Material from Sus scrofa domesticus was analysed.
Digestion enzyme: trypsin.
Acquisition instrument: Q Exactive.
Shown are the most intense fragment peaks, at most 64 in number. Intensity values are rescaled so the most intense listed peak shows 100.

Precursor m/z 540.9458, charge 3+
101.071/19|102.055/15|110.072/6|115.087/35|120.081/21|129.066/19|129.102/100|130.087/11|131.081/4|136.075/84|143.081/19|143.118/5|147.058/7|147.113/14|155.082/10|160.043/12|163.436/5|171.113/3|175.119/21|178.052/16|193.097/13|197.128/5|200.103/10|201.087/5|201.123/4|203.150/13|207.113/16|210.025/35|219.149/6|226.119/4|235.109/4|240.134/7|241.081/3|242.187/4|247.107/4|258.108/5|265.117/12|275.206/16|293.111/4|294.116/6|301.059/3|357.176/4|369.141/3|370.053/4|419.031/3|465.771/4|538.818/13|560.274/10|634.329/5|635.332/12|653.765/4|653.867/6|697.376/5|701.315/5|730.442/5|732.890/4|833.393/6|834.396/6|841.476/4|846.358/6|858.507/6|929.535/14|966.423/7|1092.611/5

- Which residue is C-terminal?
  K, that is, lysine.

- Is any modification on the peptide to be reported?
  No modifications to list.

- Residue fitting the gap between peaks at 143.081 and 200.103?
  The step is 57.022; glycine (G) has residue mass 57.021 and matches it.

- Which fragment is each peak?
  y1+ +K at 147.113; y2+ +K at 275.206; y6+ at 730.442; y7+ +Q at 858.507; y8+ +A at 929.535; y9+ +Y at 1092.611; b2+ +AA at 143.081; b3+ +G at 200.103; y1-H2O+ at 129.102; y1-NH3+ at 130.087; y7-NH3+ at 841.476; a2+ at 115.087; GAE internal at 258.108; QEV internal at 357.176; Q immonium at 101.071; E immonium at 102.055; Y immonium at 136.075

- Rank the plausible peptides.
  1. AAGAEEYAQQEVVKK - 0.99

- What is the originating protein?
  2',3'-cyclic-nucleotide 3'-phosphodiesterase (CNP, A0A4X1U7M1), residues 262 to 276 (shared; other genes: 3).